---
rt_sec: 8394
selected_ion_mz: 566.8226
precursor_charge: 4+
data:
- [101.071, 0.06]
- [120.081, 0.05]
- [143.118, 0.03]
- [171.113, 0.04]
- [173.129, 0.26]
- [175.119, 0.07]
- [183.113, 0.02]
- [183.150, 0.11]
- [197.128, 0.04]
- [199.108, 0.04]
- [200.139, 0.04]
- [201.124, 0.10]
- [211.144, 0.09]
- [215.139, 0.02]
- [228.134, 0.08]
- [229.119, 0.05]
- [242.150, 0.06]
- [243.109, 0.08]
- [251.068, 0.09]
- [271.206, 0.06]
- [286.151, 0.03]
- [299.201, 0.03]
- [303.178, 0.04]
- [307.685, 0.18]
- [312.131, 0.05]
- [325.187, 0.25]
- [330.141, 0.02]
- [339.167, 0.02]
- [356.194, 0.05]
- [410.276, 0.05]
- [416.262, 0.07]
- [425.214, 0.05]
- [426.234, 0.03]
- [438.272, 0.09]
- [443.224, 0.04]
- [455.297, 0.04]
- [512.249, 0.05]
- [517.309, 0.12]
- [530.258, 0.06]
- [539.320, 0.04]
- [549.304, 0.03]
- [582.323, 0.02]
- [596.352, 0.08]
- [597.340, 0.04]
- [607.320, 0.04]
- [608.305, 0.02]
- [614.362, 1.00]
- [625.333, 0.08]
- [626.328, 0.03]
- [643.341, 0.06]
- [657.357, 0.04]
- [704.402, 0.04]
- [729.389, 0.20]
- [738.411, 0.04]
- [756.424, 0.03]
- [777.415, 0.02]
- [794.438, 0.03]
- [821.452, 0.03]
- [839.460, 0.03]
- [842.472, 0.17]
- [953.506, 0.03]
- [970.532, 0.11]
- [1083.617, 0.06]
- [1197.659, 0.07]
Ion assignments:
immonium Q	101.071
internal TP-CO	171.113
a2	173.129
y1	175.119
b2-H2O	183.113
internal PL-CO	183.150
internal LT-H2O	197.128
internal TP	199.108
internal LN-CO	200.139
b2	201.124
internal PL	211.144
internal LT	215.139
internal LN	228.134
internal ID	229.119
internal LQ	242.150
internal NQ	243.109
y2-NH3	286.151
y2	303.178
y5++	307.685
internal NQS-H2O	312.131
internal PLN	325.187
internal NQS	330.141
y6-H2O++	356.194
y3	416.262
b4-H2O	425.214
internal TPLN	426.234
internal PLNL	438.272
b4	443.224
b5-H2O	512.249
y4	517.309
b5	530.258
y5-H2O	596.352
y5-NH3	597.340
y5	614.362
b6-H2O	625.333
b6	643.341
y12++	704.402
y6	729.389
b7-H2O	738.411
b7	756.424
b8-H2O	839.460
y7	842.472
y8-NH3	953.506
y8	970.532
y9	1083.617
y10	1197.659
Top hit: TVNQSLLTPLNLQIDPTIQR
P(correct): 99%
Not ruled out: none in contention
Modifications: none | Chemical formula: C99H170N28O32 | Mass error: +3.4 ppm | Intensity explained: 87% | Backbone bonds with an ion: 16 of 19 | Residues whose order the peaks leave open: T1-V2, N3-Q4, P9-L10

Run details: The sample was obtained from Homo sapiens. Recorded for this sample: material: stimulated saliva; extract: LysC and trypsin digest; method: nano-LC C18 reversed phase, Q Exactive HF, top12 DDA HCD. Precursor fragmentation: HCD.